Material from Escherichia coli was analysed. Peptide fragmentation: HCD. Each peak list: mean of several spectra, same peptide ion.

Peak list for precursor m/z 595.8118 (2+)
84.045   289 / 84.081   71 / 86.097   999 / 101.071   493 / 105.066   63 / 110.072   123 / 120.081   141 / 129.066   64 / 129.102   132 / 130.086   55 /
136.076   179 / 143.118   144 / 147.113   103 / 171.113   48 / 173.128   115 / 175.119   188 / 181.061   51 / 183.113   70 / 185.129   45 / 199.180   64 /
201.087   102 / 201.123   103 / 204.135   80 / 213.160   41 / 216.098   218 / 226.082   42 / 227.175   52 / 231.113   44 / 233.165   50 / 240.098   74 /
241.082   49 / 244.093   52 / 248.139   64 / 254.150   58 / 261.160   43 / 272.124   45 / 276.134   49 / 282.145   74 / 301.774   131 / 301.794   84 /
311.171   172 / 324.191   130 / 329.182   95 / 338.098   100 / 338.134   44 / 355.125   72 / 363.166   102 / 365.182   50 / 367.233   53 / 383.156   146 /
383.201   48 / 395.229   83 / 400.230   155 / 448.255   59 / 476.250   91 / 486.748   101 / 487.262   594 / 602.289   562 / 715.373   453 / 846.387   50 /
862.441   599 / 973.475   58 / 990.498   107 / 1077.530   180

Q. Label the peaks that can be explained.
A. 84.045: immonium Q-NH3, 86.097: immonium L/I, 101.071: immonium Q, 120.081: immonium F, 173.128: a2, 175.119: y1, 183.113: b2-H2O, 201.123: b2, 216.098: internal SQ, 233.165: internal FI-CO, 248.139: internal QF-CO, 261.160: internal FI, 276.134: internal QF, 311.171: b3-H2O, 329.182: b3, 363.166: internal SQF, 383.201: y3-NH3, 400.230: y3, 448.255: a4, 476.250: b4, 486.748: y8-H2O++, 487.262: y4, 602.289: y5, 715.373: y6, 862.441: y7, 973.475: y8-NH3, 990.498: y8, 1077.530: y9

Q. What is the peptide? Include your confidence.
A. ISQFIDSPQR (confident, 99%)

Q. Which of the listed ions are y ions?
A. y1, y3, y4, y5, y6, y7, y8 and y9.

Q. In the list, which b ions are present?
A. b2, b3 and b4.